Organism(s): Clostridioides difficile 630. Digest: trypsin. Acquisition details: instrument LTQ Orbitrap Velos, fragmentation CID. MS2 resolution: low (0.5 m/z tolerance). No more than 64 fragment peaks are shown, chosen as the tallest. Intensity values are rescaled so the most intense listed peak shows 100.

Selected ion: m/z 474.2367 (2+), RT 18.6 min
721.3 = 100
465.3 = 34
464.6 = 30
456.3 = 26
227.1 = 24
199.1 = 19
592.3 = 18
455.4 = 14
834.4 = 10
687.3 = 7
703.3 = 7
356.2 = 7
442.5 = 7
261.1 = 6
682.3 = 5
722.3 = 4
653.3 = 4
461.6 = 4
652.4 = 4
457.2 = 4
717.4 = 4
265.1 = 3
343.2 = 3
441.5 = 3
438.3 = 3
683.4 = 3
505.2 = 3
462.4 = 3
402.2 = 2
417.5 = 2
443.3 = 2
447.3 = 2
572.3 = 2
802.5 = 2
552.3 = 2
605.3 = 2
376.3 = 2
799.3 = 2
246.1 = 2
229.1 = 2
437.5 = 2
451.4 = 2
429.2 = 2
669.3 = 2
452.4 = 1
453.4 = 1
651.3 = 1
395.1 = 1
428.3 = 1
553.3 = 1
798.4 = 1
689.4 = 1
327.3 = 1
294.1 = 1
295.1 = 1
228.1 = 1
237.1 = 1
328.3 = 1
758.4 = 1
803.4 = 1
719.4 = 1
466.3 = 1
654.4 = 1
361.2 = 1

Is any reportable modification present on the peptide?
No modifications to list.

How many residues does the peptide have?
8 residues long.

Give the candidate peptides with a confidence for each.
ILESEDNK [secure]

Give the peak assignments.
261.1 is y2+ | 505.2 is y4+ | 592.3 is y5+ | 721.3 is y6+ | 834.4 is y7+ | 227.1 is b2+ | 356.2 is b3+ | 443.3 is b4+ | 687.3 is b6+ | 703.3 is y6-H2O+ | 199.1 is a2+ | 465.3 is precursor-H2O++ | 722.3 is y6+ isotope

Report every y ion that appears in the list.
y2, y4, y5, y6 and y7.

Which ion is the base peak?
At m/z 721.3 the ion is y6+, which denotes the last 6 residues (ESEDNK), charge 1+.

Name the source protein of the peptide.
Transcriptional regulator, TPR family (CD630_36680, Q181S0), residues 265 to 272.

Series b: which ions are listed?
b2, b3, b4 and b6.